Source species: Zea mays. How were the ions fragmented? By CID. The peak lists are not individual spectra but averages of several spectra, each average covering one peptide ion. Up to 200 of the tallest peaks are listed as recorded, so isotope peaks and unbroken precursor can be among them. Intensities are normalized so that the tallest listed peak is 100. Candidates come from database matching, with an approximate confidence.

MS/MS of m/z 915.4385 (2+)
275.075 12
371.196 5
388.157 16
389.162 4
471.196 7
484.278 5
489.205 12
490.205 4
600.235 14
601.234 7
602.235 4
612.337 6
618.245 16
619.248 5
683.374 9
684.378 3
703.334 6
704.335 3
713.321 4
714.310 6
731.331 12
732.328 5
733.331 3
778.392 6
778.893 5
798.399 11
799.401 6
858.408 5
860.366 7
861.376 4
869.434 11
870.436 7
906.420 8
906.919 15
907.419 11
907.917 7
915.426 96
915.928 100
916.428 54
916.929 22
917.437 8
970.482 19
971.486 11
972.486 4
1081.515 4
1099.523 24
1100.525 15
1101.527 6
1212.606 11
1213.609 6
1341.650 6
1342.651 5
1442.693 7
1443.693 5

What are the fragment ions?
275.08,b2
371.20,y3
388.16,b3
389.16,b3 isotope
471.20,b4-H2O
484.28,y4
489.21,b4
490.21,b4 isotope
600.24,b5-H2O
601.23,b5-H2O isotope
602.24,b5-H2O 2nd isotope
612.34,y5
618.25,b5
619.25,b5 isotope
683.37,y6
684.38,y6 isotope
703.33,a6
704.34,a6 isotope
713.32,b6-H2O
714.31,b6-NH3
731.33,b6
732.33,b6 isotope
733.33,b6 2nd isotope
778.39,y14^2+
778.89,y14^2+ isotope
798.40,y7
799.40,y7 isotope
858.41,y15^2+
860.37,b7
861.38,b7 isotope
869.43,y8
870.44,y8 isotope
906.42,precursor-H2O^2+
906.92,precursor-NH3^2+
907.42,precursor-NH3^2+ isotope
907.92,precursor-NH3^2+ 2nd isotope
915.43,precursor^2+
915.93,precursor^2+ isotope
916.43,precursor^2+ 2nd isotope
916.93,precursor^2+ 3rd isotope
970.48,y9
971.49,y9 isotope
972.49,y9 2nd isotope
1081.52,y10-H2O
1099.52,y10
1100.53,y10 isotope
1101.53,y10 2nd isotope
1212.61,y11
1213.61,y11 isotope
1341.65,y12
1342.65,y12 isotope
1442.69,y13
1443.69,y13 isotope

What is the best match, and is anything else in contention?
1. NC[Carbamidomethyl]LTEIETADAQLSHK - 99%

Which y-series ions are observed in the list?
y3, y4, y5, y6, y7, y8, y9, y10, y11, y12, y13, y14 and y15.

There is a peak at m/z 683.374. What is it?
m/z 683.374 is labelled y6, which refers to the last 6 residues (AQLSHK), charge 1+.

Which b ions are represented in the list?
b2, b3, b4, b5, b6 and b7.